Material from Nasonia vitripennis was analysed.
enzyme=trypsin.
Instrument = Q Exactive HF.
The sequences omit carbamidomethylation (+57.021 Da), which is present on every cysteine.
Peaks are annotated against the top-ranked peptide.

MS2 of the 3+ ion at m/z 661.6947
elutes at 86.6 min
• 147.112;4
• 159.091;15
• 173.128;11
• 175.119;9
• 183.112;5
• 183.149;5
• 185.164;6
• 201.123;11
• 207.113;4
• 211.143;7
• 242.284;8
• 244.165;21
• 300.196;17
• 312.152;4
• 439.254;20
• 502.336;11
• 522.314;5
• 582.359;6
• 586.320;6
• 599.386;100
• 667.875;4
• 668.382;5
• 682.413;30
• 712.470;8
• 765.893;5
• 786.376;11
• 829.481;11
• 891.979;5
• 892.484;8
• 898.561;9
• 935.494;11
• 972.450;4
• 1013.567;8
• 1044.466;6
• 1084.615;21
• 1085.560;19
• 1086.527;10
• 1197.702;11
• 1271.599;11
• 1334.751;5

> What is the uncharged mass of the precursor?
1982.062 Da, obtained as 3 × (m/z − 1.00728).

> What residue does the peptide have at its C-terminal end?
The residue is arginine (R).

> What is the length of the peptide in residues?
Its length is 17 residues.

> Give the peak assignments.
159.091 is imm W | 173.128 is a2+ | 175.119 is y1+ | 183.112 is b2-H2O+ | 183.149 is internal LP-CO | 201.123 is b2+ | 211.143 is internal LP | 300.196 is y5++ | 312.152 is b3-H2O+ | 502.336 is y4+ | 582.359 is y5-NH3+ | 599.386 is y5+ | 667.875 is y11++ | 668.382 is y11++ 13C | 712.470 is y6+ | 786.376 is b7+ | 891.979 is y15++ | 892.484 is y15++ 13C | 898.561 is y7+ | 935.494 is y16++ | 1013.567 is y8+ | 1084.615 is y9+ | 1197.702 is y10+ | 1271.599 is b11+ | 1334.751 is y11+

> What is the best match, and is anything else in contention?
LSEATFHIADWLPTLLR
Confidence in the match: firm

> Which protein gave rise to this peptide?
Sulfatase N-terminal domain-containing protein (A0A7M7G7R7), residues 329 to 345.

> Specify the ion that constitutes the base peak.
m/z 599.386 = y5+; the last 5 residues (PTLLR), charge 1+.

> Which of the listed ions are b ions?
b2, b7 and b11.